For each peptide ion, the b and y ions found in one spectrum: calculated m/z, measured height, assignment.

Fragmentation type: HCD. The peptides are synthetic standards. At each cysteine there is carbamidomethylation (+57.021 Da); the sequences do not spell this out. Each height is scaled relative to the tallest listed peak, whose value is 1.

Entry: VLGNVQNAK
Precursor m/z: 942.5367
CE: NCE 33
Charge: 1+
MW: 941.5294
147.113	0.090 y1
213.160	0.330 b2
218.150	0.120 y2
270.181	0.070 b3
332.193	0.570 y3
384.224	1.000 b4
460.251	0.890 y4
483.293	0.510 b5
559.320	0.420 y5
611.351	0.140 b6
673.363	0.160 y6
725.394	0.110 b7
730.384	0.610 y7
796.431	0.220 b8
843.468	0.250 y8

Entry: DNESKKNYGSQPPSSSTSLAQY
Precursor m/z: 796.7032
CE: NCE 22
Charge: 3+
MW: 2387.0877
182.081	0.456 y1
230.077	0.035 b2
310.140	0.526 y2
359.120	0.035 b3
381.177	0.175 y3
490.228	0.035 b8^2
494.261	0.035 y4
574.247	0.035 b5
626.284	0.825 b11^2
682.341	0.035 y6
766.852	0.070 b14^2
810.368	0.088 b15^2
853.884	0.088 b16^2
904.408	0.158 b17^2
947.924	0.631 b18^2
1004.466	0.912 b19^2
1039.985	1.000 b20^2
1040.490	0.737 y10
1104.014	0.544 b21^2
1137.542	0.140 y11

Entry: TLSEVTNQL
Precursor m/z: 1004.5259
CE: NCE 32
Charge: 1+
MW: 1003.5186
215.139	0.875 b2
260.160	0.719 y2
302.171	0.469 b3
374.203	0.266 y3
431.214	1.000 b4
475.251	0.188 y4
530.282	0.594 b5
631.330	0.359 b6
745.373	0.219 b7
873.431	0.422 b8

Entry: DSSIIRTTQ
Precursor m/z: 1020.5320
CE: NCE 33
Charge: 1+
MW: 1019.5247
147.076	0.060 y1
203.066	0.010 b2
248.124	0.030 y2
290.098	0.120 b3
349.172	0.040 y3
403.182	0.240 b4
505.273	0.060 y4
516.266	0.090 b5
618.357	0.030 y5
672.367	0.170 b6
731.441	0.050 y6
773.415	0.040 b7
818.473	0.040 y7
874.463	0.110 b8
905.505	1.000 y8

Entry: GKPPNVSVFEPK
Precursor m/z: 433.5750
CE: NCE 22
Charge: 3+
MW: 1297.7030
147.113	0.030 y1
186.124	0.360 b2
187.108	0.110 y3^2
244.166	0.440 y2
247.640	0.120 b5^2
260.642	0.070 y4^2
283.176	0.320 b3
297.174	0.220 b6^2
310.176	0.130 y5^2
340.690	0.160 b7^2
353.692	0.080 y6^2
373.208	0.040 y3
380.229	0.040 b4
390.224	0.040 b8^2
403.226	0.050 y7^2
494.272	0.590 b5
508.774	0.040 y9^2
520.277	1.000 y4
557.301	0.860 y10^2
593.341	0.310 b6
619.345	0.720 y5
680.373	0.180 b7
706.377	0.950 y6
779.441	0.040 b8
805.445	0.090 y7

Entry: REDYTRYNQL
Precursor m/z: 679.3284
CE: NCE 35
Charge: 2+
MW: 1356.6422
286.151	0.182 b2
401.178	1.000 b3
411.199	0.182 b6^2
549.752	0.182 b8^2
564.241	0.273 b4
613.781	0.273 b9^2
665.289	0.182 b5
693.368	0.182 y5
957.479	0.727 y7
1072.506	0.182 y8
1201.548	0.273 y9

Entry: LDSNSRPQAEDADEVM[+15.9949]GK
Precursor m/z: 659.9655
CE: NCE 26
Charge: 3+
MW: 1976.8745
204.134	0.030 y2
229.118	0.340 b2
316.150	0.040 b3
351.170	0.040 y3
430.193	0.010 b4
449.723	0.030 b8^2
450.238	0.040 y4
485.241	0.030 b9^2
549.762	0.050 b10^2
579.281	0.050 y5
607.276	0.050 b11^2
642.794	0.020 b12^2
653.285	0.090 y12^2
673.326	0.060 b6
694.308	0.110 y6
700.308	0.020 b13^2
731.336	0.050 y13^2
764.829	0.020 b14^2
765.345	0.080 y7
774.852	0.160 y14^2
831.873	0.140 y15^2
875.389	1.000 y16^2
880.372	0.130 y8
898.438	0.020 b8
932.903	0.490 y17^2
969.475	0.020 b9
1009.414	0.040 y9
1080.451	0.030 y10

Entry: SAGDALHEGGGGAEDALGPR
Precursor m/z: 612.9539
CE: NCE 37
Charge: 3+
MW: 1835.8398
159.076	0.810 b2
175.119	0.150 y1
216.098	0.120 b3
272.172	0.120 y2
329.193	0.690 y3
331.125	0.050 b4
402.162	0.030 b5
442.277	0.410 y4
513.314	0.880 y5
515.246	0.020 b6
605.260	0.040 b14^2
628.341	0.650 y6
652.305	0.080 b7
661.808	0.680 y14^2
718.350	0.050 y15^2
753.868	0.080 y16^2
757.384	0.350 y7
781.348	0.050 b8
811.382	0.030 y17^2
828.421	0.100 y8
838.369	0.010 b9
839.893	0.290 y18^2
875.411	0.040 y19^2
885.442	0.120 y9
895.390	0.040 b10
942.464	0.140 y10
952.412	0.030 b11
999.485	0.180 y11
1009.433	0.140 b12
1056.507	1.000 y12
1080.470	0.080 b13
1185.549	0.660 y13
1209.513	0.010 b14
1322.608	0.200 y14

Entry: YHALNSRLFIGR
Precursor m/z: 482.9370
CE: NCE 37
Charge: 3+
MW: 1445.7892
175.119	0.110 y1
232.140	0.050 y2
301.130	0.300 b2
345.224	0.050 y3
372.167	0.040 b3
424.759	0.030 y7^2
481.780	0.060 y8^2
492.293	0.100 y4
538.322	0.290 y9^2
573.841	1.000 y10^2
605.377	0.100 y5
642.370	0.070 y11^2

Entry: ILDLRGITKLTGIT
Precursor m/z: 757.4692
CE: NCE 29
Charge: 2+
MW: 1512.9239
120.066	0.040 y1
227.175	0.220 b2
233.150	0.090 y2
290.171	0.020 y3
342.202	0.160 b3
391.219	0.140 y4
455.286	0.020 b4
504.303	0.070 y5
505.821	0.080 b9^2
530.330	0.020 y10^2
562.364	0.290 b10^2
586.872	0.910 y11^2
611.388	0.160 b5
612.887	0.430 b11^2
632.398	0.220 y6
641.398	0.590 b12^2
644.385	0.070 y12^2
668.409	0.040 b6
697.940	1.000 b13^2
700.927	0.050 y13^2
733.445	0.070 y7
781.493	0.380 b7
882.541	0.290 b8
903.551	0.030 y9
1010.636	0.260 b9
1059.652	0.010 y10
1123.720	0.230 b10
1172.736	0.010 y11
1224.767	0.030 b11
1281.789	0.090 b12
1287.763	0.040 y12